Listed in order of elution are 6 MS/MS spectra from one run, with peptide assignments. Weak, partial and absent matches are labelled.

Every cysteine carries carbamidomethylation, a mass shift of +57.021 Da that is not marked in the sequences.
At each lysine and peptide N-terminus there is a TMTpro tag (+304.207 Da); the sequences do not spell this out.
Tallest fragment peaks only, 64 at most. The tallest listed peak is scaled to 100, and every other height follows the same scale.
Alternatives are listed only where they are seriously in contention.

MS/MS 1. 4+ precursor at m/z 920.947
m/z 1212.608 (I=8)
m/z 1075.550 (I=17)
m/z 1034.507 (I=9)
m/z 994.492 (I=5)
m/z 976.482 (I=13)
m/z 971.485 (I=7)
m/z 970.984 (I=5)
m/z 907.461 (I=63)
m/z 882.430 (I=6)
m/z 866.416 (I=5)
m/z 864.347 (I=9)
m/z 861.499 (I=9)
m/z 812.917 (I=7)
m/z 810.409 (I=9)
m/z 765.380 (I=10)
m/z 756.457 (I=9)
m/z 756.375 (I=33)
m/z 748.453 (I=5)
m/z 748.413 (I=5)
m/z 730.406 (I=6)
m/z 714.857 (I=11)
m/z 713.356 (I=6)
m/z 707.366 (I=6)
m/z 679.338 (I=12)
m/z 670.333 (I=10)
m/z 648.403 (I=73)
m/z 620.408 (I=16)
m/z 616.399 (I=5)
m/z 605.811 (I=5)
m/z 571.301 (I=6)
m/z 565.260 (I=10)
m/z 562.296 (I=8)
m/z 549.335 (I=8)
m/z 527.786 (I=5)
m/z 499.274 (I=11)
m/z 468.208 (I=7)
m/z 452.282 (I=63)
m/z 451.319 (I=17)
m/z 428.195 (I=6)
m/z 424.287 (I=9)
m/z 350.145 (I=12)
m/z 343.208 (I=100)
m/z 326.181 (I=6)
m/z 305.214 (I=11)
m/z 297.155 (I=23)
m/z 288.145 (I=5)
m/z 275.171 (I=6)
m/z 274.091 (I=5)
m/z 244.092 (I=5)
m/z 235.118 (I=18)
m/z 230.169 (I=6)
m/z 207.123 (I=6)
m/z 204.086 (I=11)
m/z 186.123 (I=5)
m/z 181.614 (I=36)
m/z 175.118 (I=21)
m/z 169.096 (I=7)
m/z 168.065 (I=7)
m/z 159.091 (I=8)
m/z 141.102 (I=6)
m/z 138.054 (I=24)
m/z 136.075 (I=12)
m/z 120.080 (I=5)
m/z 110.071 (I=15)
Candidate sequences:
* FPVPHN(+0.98)GS(+79.97)SEATLPAQMSTLHVSPPPSADPAR (confidence 90%)
Monoisotopic mass: 3679.7667 Da | Cleavages seen: 11 of 31 | Order taken from the database: P4-N6, S8-V22, P26-D29, P30-A31
Fragment annotation:
Imm-H	110.071
Imm-F	120.080
internal PA-CO	141.102
internal PA	169.096
y1	175.118
internal PH-CO	207.123
internal PH	235.118
internal PAQ	297.155
tag ion	305.214
y3-NH3	326.181
y3	343.208
internal PHN(+0.98)	350.145
a1	424.287
internal PAQM	428.195
b1	452.282
internal PPSAD	468.208
b6 2+	499.274
b7 2+	527.786
b2	549.335
b8-H3PO4 2+	562.296
internal PPPSAD	565.260
b9-H3PO4 2+	605.811
a3	620.408
b3	648.403
b10-H3PO4 2+	670.333
y7	713.356
b12-H3PO4 2+	756.375
y8	810.409
b13-H3PO4 2+	812.917
y9	907.461
y19-H2O 2+	970.984
y19-NH3 2+	971.485
y10-H2O	976.482
y10	994.492
y11-H2O	1075.550
y12-H2O	1212.608

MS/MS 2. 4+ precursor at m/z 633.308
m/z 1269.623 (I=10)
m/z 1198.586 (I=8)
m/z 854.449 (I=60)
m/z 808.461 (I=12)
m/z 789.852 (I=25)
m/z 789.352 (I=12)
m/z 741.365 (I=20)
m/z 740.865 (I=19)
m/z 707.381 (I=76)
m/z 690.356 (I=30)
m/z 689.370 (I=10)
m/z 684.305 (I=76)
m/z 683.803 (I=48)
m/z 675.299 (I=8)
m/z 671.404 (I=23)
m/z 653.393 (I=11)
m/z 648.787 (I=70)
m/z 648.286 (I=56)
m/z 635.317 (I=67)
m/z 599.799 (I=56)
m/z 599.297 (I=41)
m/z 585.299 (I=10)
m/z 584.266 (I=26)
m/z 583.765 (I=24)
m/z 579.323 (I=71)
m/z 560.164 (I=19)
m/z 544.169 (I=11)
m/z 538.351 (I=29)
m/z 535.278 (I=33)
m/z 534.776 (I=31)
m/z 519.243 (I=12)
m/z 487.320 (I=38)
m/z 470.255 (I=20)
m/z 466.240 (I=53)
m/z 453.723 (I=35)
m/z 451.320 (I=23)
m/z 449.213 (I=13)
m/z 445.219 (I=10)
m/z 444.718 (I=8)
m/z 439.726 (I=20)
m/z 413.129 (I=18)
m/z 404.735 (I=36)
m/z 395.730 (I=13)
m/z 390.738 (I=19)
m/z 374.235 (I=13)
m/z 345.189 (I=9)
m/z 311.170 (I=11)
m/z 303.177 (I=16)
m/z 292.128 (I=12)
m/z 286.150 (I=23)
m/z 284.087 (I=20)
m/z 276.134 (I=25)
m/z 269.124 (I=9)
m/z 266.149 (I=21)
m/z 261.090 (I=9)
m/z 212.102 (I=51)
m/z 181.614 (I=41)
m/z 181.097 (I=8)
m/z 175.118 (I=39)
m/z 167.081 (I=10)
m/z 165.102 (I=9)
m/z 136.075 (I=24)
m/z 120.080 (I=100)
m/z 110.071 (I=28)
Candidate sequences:
* S(+79.97)LPSHMEEAPNVFQLYQR (confidence 99%)
Monoisotopic mass: 2529.2048 Da | Cleavages seen: 13 of 17 | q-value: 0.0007 | Order taken from the database: S1-L2, P3-H5, P10-N11
Fragment annotation:
Imm-H	110.071
Imm-F	120.080
Imm-Y	136.075
y1	175.118
internal PN	212.102
internal ME	261.090
internal FQ	276.134
y2-NH3	286.150
internal YQ	292.128
y2	303.177
internal PNV	311.170
b5-H3PO4 2+	404.735
b5-H2O 2+	444.718
y3-NH3	449.213
b5 2+	453.723
y3	466.240
b6-H3PO4 2+	470.255
b2-H3PO4	487.320
b6 2+	519.243
b7-H3PO4 2+	534.776
b7-H3PO4 2+ isotope	535.278
y4	579.323
b7 2+	583.765
b7 2+ isotope	584.266
b2	585.299
b8-H3PO4 2+	599.297
b8-H3PO4 2+ isotope	599.799
b8 2+	648.286
b8 2+ isotope	648.787
b4-H3PO4	671.404
b9 2+	683.803
b9 2+ isotope	684.305
y5-NH3	690.356
y5	707.381
b11 2+	789.352
b5-H3PO4	808.461
y6	854.449

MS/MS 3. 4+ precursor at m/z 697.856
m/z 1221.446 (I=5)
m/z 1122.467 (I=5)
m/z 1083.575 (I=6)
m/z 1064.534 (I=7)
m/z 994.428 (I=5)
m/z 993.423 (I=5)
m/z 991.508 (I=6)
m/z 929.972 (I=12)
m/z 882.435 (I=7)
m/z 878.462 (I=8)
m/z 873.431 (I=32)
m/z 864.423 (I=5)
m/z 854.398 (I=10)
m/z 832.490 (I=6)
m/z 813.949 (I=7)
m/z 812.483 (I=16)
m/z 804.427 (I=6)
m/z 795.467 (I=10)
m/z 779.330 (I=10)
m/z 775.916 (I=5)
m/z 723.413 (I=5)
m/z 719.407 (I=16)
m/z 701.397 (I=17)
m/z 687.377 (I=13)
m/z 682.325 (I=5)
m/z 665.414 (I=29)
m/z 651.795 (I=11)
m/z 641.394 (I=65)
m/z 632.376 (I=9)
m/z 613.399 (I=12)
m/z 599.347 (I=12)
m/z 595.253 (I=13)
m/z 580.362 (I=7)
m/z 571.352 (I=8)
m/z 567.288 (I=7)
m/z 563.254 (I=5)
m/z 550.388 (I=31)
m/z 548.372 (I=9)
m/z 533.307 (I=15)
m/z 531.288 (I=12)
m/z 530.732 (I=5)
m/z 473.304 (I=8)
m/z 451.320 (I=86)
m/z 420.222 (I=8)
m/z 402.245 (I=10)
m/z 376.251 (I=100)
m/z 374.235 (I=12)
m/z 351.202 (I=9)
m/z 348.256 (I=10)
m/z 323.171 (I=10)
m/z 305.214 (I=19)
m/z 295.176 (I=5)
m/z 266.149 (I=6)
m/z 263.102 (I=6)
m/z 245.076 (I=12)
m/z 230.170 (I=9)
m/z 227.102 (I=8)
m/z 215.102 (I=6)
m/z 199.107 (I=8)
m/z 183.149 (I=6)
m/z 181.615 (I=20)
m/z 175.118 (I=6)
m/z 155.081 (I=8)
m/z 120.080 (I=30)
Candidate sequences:
* PMVSLLGSGRPTGS(+79.97)PLSAEFSGTR (confidence 60%)
* PMVSLLGS(+79.97)GRPTGSPLSAEFSGTR (confidence 20%)
* PMVSLLGSGRPT(+79.97)GSPLSAEFSGTR (confidence 10%)
Fragment annotation for the first candidate:
Imm-F	120.080
y1	175.118
tag ion	305.214
y4	420.222
b2	533.307
y5	567.288
b3	632.376
b4-H2O	701.397
b4	719.407
b14-H3PO4 2+	813.949
b5	832.490
y8	854.398
y18-H3PO4 2+	873.431
y19-H3PO4 2+	929.972
y10	1064.534

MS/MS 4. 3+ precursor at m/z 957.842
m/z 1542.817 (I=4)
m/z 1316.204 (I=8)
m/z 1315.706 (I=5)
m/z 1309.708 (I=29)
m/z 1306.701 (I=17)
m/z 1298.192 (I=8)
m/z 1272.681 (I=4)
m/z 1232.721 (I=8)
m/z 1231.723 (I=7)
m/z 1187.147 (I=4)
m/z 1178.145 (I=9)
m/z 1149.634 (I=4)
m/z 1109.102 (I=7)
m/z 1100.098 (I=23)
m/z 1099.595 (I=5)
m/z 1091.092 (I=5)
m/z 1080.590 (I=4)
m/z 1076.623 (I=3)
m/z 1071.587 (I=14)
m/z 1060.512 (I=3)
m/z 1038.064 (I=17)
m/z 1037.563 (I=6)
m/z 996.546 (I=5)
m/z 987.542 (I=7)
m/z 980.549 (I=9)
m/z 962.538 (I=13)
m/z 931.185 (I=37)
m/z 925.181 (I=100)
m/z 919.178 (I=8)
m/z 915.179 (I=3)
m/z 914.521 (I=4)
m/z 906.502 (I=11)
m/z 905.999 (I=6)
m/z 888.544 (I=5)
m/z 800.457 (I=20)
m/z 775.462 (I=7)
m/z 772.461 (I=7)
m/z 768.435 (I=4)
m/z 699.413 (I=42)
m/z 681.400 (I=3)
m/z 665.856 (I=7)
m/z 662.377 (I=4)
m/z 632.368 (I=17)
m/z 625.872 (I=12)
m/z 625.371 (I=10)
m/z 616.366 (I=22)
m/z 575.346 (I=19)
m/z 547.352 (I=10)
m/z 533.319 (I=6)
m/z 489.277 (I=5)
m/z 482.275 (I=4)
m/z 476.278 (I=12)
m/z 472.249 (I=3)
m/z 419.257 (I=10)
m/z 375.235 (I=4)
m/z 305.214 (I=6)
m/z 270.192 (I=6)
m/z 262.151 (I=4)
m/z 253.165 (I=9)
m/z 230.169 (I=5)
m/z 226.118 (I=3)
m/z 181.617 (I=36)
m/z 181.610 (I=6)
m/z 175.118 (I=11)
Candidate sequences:
* NGVGPAPSLSELDLRPPS(+79.97)PINLSR with an M+1 precursor (confidence 99%)
Monoisotopic mass: 2869.5024 Da | Cleavages seen: 11 of 23 | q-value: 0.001 | Order taken from the database: P5-A6, P7-R15, P16-S18, P19-I20
Fragment annotation:
y1	175.118
internal GPA	226.118
y2	262.151
tag ion	305.214
y3	375.235
b1	419.257
y4-NH3	472.249
b2	476.278
y4	489.277
a3	547.352
b3	575.346
y11-H3PO4 2+	616.366
b4	632.368
y6-H2O	681.400
y6	699.413
y7-H3PO4	768.435
a6	772.461
b6	800.457
b15 2+	905.999
b15 2+ isotope	906.502
y9-H3PO4	962.538
b18-H3PO4 2+	1037.563
b18-H3PO4 2+ isotope	1038.064
y9	1060.512
b9-NH3	1080.590
y21-H3PO4 2+	1099.595
y21-H3PO4 2+ isotope	1100.098
y11-H3PO4	1231.723
y11-H3PO4 isotope	1232.721

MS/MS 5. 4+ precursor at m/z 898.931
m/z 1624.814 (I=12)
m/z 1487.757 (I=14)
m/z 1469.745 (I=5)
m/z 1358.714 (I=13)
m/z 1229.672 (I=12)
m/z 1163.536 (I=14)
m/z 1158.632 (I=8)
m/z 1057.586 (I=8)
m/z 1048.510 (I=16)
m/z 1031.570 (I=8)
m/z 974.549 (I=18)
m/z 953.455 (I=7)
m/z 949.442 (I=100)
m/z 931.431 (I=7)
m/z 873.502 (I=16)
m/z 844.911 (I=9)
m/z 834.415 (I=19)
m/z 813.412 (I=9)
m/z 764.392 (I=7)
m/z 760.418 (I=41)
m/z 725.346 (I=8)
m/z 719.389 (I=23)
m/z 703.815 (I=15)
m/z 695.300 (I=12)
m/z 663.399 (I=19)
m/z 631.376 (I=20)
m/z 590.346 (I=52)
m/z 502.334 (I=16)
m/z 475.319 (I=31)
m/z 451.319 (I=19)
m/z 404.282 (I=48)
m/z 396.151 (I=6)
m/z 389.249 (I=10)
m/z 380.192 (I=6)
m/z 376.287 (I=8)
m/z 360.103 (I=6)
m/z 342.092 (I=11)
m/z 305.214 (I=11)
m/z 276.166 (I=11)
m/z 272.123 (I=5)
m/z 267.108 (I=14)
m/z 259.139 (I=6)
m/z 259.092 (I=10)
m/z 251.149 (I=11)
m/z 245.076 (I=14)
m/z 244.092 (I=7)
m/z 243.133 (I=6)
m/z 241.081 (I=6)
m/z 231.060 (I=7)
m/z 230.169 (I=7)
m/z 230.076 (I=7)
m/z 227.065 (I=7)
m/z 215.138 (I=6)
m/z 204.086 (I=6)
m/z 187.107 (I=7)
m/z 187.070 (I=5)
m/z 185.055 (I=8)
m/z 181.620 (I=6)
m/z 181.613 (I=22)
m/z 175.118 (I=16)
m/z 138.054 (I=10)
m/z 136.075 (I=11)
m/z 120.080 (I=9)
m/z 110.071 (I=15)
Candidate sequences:
* VADEDDVDNEEAALLHEEATM(+15.99)TIEELLTR with an M+1 precursor (confidence 50%)
* VADEDDVDN(+0.98)EEAALLHEEATM(+15.99)TIEELLTR (confidence 50%)
Fragment annotation for the first candidate:
Imm-H	110.071
y1	175.118
internal AD	187.070
internal TI	215.138
internal DE-H2O	227.065
internal DN	230.076
internal DD	231.060
internal EE-H2O	241.081
internal IE	243.133
internal NE	244.092
internal DE	245.076
internal LH	251.149
internal EE	259.092
y2-NH3	259.139
internal HE	267.108
internal EAA	272.123
y2	276.166
tag ion	305.214
internal DED-H2O	342.092
internal DED	360.103
a1	376.287
internal LHE	380.192
y3	389.249
internal HEE	396.151
b1	404.282
b2	475.319
y4	502.334
b3	590.346
y5	631.376
b4	719.389
y6	760.418
b5	834.415
y14 2+	844.911
y7	873.502
b6-H2O	931.431
b6	949.442
y8	974.549
b7	1048.510
y9-CH4SO	1057.586
y10-CH4SO	1158.632
b8	1163.536
y11-CH4SO	1229.672
y12-CH4SO	1358.714
y13-CH4SO	1487.757
y14-CH4SO	1624.814

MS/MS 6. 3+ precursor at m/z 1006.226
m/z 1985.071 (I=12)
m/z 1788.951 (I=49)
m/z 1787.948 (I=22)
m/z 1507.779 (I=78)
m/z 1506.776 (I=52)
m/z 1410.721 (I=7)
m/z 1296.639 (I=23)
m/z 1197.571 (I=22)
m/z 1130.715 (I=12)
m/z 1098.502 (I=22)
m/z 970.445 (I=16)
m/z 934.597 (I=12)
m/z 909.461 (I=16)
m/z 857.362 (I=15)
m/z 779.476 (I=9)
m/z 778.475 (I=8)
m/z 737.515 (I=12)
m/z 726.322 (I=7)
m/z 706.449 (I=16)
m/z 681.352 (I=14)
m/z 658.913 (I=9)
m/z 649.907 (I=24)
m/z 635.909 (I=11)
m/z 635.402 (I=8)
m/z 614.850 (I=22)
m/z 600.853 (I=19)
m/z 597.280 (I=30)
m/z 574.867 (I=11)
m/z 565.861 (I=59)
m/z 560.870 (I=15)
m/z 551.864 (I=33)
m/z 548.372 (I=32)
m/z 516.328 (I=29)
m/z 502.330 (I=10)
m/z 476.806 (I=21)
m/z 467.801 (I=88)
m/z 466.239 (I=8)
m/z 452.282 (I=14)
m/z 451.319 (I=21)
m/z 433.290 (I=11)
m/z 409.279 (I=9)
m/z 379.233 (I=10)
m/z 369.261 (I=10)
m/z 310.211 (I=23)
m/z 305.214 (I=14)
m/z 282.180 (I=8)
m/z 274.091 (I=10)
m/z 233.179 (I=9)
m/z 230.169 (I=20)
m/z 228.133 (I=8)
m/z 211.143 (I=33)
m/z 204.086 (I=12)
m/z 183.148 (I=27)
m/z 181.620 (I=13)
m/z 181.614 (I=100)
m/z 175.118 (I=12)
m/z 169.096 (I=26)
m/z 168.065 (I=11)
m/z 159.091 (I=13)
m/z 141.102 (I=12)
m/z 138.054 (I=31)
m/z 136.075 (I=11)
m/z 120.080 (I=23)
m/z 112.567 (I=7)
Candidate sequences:
* KQS(+79.97)PVPALPIVVQLMEMGFSR with an M+1 precursor (confidence 90%)
Monoisotopic mass: 3014.6348 Da | Cleavages seen: 13 of 20 | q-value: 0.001 | Order taken from the database: S3-V5, P6-L8, P9-I10, G18-S20
Fragment annotation:
Imm-F	120.080
internal PA-CO	141.102
internal PA	169.096
y1	175.118
internal LP-CO	183.148
internal LP	211.143
internal VQ	228.133
internal PAL	282.180
tag ion	305.214
internal PIV	310.211
b1 2+	369.261
internal PALP	379.233
internal PIVV	409.279
b2 2+	433.290
y4	466.239
b3-H3PO4 2+	467.801
b4-H3PO4 2+	516.328
b5-H3PO4 2+	565.861
y5	597.280
b5 2+	614.850
b7-H3PO4 2+	649.907
b8-H3PO4 2+	706.449
y6	726.322
b1	737.515
y7	857.362
b3-H3PO4	934.597
y8	970.445
y9	1098.502
b5-H3PO4	1130.715
y10	1197.571
y11	1296.639
y13	1506.776
y13 isotope	1507.779
y16	1787.948
y16 isotope	1788.951

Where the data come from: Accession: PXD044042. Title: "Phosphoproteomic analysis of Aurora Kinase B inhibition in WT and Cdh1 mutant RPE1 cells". This sample is of Homo sapiens origin. Sample conditions: strain: RPE1; material: cells; tmt mix: wild type and Cdh1 mutant, barasertib and untreated. Protease used: trypsin. Instrument used: Orbitrap Eclipse. Fragmentation used: HCD.